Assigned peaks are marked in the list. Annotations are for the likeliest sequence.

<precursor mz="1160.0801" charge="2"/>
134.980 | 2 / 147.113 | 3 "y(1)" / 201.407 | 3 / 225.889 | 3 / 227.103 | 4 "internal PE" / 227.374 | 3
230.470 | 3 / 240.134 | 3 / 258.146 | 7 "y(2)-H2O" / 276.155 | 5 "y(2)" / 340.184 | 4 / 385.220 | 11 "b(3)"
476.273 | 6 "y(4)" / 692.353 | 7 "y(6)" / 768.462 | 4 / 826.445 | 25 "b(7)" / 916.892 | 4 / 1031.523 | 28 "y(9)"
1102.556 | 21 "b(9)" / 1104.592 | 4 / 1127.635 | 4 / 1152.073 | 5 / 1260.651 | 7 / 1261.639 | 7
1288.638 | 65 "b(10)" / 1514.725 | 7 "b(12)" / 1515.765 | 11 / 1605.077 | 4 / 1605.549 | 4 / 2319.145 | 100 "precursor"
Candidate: RLDNIVDEFWPEISESIEK (99%)
PTMs: none; Elemental formula: C104H159N25O35; Calculated mass: 2318.1430 Da; Explained intensity: 79%; Cleavages seen: 9 of 18; Species: Spodoptera frugiperda; Precursor neutral mass: 2318.146 Da

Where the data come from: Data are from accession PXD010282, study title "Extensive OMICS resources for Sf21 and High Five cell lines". The study's record names Spodoptera frugiperda and Trichoplusia ni. The proteins were cleaved with trypsin. These are deconvoluted peaks, so an ion of higher charge, the precursor included, can appear at its 1+ m/z.